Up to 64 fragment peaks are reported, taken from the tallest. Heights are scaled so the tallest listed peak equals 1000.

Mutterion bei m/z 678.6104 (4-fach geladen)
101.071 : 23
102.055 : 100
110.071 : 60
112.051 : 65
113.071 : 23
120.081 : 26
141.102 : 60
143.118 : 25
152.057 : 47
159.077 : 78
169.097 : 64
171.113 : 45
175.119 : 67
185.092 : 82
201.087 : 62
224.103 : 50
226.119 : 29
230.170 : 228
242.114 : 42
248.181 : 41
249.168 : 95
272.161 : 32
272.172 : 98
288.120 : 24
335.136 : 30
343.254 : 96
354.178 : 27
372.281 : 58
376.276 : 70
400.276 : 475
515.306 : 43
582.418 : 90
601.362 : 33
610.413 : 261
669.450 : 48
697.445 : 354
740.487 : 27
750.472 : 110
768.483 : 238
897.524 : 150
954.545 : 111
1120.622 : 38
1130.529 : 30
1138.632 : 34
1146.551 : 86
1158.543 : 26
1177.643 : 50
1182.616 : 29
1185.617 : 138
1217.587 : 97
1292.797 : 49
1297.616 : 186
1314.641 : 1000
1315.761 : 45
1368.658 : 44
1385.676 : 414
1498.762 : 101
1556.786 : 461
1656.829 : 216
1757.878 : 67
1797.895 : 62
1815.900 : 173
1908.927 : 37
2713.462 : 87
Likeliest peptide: (+229.16)-LGPLSAEGTTGLAPAGQTSEESRPR
Match confidence: 99%
Modifications: a TMT 6/10/11-plex tag on the N-terminus
Formula: C111[13C]4H192N33[15N]O41
Calculated monoisotopic mass: 2710.4089 Da
Intensity explained: 74%
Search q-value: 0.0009
Order not shown by the fragments: P3-L4, T10-G11, G16-E21, S22-R23
Peak annotations:
| m/z | ion |
|---|---|
| 101.071 | imm Q |
| 102.055 | imm E |
| 141.102 | AP-CO internal |
| 143.118 | GL-CO internal |
| 159.077 | SA internal |
| 169.097 | AP internal |
| 171.113 | GL internal |
| 175.119 | y1+ |
| 201.087 | AE internal |
| 226.119 | PAG internal |
| 230.170 | intact tag |
| 272.161 | LSA internal |
| 272.172 | y2+ |
| 288.120 | SAE internal |
| 343.254 | b1+ |
| 354.178 | PAGQ internal |
| 372.281 | a2+ |
| 400.276 | b2+ |
| 515.306 | y4+ |
| 582.418 | a4+ |
| 610.413 | b4+ |
| 669.450 | a5+ |
| 697.445 | b5+ |
| 740.487 | a6+ |
| 750.472 | b6-H2O+ |
| 768.483 | b6+ |
| 897.524 | b7+ |
| 954.545 | b8+ |
| 1138.632 | b10-H2O+ |
| 1146.551 | y10+ |
| 1217.587 | y11+ |
| 1297.616 | y12-NH3+ |
| 1314.641 | y12+ |
| 1368.658 | y13-NH3+ |
| 1385.676 | y13+ |
| 1498.762 | y14+ |
| 1656.829 | y16+ |
| 1757.878 | y17+ |

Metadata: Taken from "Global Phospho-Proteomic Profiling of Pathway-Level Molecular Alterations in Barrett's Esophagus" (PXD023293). This one is from Homo sapiens. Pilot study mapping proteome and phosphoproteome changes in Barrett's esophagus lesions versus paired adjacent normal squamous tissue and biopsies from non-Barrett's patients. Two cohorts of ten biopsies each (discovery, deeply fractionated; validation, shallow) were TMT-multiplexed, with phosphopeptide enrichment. Digest: trypsin. MS/MS acquired on Q Exactive HF-X. The software merged each recognised isotope cluster into one peak at charge 1.